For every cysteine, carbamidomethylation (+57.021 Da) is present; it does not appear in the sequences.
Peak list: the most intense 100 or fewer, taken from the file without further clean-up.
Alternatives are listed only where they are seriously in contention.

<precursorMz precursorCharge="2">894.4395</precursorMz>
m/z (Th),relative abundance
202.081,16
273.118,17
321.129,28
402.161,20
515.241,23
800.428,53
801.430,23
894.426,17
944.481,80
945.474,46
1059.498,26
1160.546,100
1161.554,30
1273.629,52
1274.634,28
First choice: SNAELLTDGSPLQESAR [almost certain]
Modifications: none; Formula: C73H122N22O30; Error: -2.9 ppm; Intensity explained: 84%; Cleavages seen: 8 of 16; Protein: Uncharacterized protein (CHLRE_12g484150v5, A0A2K3D1N3); Position in protein: 270-286; Species: Chlamydomonas reinhardtii; Neutral mass: 1786.864 Da; Order taken from the database: S1-N2, G9-S10, P11-R17
What each peak is:
mz,ion
202.081,b2
273.118,b3
402.161,b4
515.241,b5
800.428,y7
801.430,y7 isotope
944.481,y9
1059.498,y10
1160.546,y11
1161.554,y11 isotope
1273.629,y12
1274.634,y12 isotope

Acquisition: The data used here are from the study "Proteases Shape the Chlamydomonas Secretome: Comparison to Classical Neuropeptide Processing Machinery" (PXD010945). The sample was sourced from Chlamydomonas reinhardtii. Sample details: material: soluble secretome of mating gametes; extract: SDS-PAGE gel slice, tryptic digest. Proteins were subjected to digestion with trypsin. The peptides were measured on Orbitrap Fusion.